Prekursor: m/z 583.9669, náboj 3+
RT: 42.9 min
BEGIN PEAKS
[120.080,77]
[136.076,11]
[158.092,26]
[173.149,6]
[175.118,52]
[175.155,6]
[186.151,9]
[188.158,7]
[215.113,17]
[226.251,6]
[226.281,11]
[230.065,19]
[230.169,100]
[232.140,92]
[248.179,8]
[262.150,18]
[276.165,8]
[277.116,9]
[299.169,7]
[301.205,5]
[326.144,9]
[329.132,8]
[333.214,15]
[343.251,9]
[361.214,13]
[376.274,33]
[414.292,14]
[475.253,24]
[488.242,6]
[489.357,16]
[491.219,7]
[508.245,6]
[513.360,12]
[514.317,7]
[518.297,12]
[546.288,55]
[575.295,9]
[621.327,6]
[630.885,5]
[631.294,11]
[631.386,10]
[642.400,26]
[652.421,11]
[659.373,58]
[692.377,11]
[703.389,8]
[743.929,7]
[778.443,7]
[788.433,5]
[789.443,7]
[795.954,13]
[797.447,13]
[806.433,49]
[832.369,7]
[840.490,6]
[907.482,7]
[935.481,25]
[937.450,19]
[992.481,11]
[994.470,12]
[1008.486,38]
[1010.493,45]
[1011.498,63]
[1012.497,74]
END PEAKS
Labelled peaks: [(120.080, "immonium F"), (158.092, "y1-17"), (175.118, "y1"), (230.169, "tag ion"), (276.165, "y2"), (301.205, "b1"), (414.292, "b2"), (513.360, "b3"), (631.294, "y5"), (642.400, "b4"), (832.369, "y7")]
Matches:
1. (+229.16)-ALVEFESNPEETR - 0.99
PTMs: a TMT 6/10/11-plex tag on the N-terminus | Monoisotopic mass: 1748.8784 Da | Intensity explained: 26% | Cleavages seen: 8 of 12 | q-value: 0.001 | Protein match: Coiled-coil domain-containing protein 86 (CCDC86, Q9H6F5) | Species: Homo sapiens

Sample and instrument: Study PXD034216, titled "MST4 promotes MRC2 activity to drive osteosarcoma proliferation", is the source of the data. In terms of species, the sample is from Homo sapiens. Peptides were produced with trypsin as the protease. Tandem mass spectra were obtained on Orbitrap Fusion by means of HCD fragmentation.